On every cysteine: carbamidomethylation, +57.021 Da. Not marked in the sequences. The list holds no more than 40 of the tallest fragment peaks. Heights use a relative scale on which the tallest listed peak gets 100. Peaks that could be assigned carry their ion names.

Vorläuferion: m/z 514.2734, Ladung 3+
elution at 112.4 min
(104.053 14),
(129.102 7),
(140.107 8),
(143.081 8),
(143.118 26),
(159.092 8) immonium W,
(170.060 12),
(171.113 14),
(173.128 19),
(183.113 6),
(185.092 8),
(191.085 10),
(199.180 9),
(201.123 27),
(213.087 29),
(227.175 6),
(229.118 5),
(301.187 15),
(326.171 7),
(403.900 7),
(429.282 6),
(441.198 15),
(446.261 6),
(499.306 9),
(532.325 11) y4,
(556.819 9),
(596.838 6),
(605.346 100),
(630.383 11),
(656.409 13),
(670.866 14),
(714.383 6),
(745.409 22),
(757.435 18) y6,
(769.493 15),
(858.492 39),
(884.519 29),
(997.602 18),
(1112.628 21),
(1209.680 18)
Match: WEFK[Propionyl]HPQPFLR
Confidence: 0.35
Also possible: n/a
Measured neutral mass: 1539.798 Da

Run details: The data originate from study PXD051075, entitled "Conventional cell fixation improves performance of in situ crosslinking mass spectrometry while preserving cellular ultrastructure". Species listed for the study: Escherichia coli and Homo sapiens. Digest: trypsin. Measured on Orbitrap Eclipse (HCD).